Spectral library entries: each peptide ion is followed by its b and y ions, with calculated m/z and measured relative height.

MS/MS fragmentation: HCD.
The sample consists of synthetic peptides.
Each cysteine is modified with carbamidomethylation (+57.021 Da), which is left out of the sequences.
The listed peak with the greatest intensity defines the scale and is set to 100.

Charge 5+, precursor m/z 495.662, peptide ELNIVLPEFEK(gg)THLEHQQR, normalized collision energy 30
175.1190 3 y1+
243.1339 4 b2+
284.6512 3 y4++
303.1775 3 y2+
357.1768 20 b3+
405.7145 3 y6++
431.2361 9 y3+
470.2609 21 b4+
474.2439 5 y7++
522.9305 15 y11+++
524.7678 8 y8++
565.9448 2 y12+++
568.2950 11 y4+
569.3293 16 b5+
598.2957 100 y13+++
635.9904 3 y14+++
636.3351 5 b15+++
645.8367 12 y9++
697.3376 10 y5+
710.3580 13 y10++
783.8922 42 y11++
810.4217 9 y6+
848.4135 24 y12++
896.9399 7 y13++
947.4806 5 y7+
1048.5283 3 y8+

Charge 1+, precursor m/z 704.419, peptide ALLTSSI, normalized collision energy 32
132.1019 7 y1+
185.1284 100 b2+
219.1339 59 y2+
298.2125 63 b3+
306.1660 17 y3+
399.2602 51 b4+
407.2137 20 y4+
486.2922 12 b5+
520.2977 11 y5+

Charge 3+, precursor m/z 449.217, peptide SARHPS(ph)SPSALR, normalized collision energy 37
158.0924 7 b3++
159.0764 4 b2+
175.1190 38 y1+
226.6219 11 b4++
272.1661 31 y5++
275.1483 2 b5++
288.2030 5 y2+
315.1775 100 b3+
359.2401 15 y3+
446.2722 52 y4+
452.2365 95 b4+
543.3250 76 y5+
630.3569 19 y6+

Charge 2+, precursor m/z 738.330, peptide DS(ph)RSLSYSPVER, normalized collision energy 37
175.1190 100 y1+
304.1616 7 y2+
403.2299 2 y3+
419.2087 1 y7++
500.2827 30 y4+
587.3148 33 y5+
597.3173 10 y10++
750.3781 36 y6+
837.4101 68 y7+
950.4942 25 y8+
1037.5262 49 y9+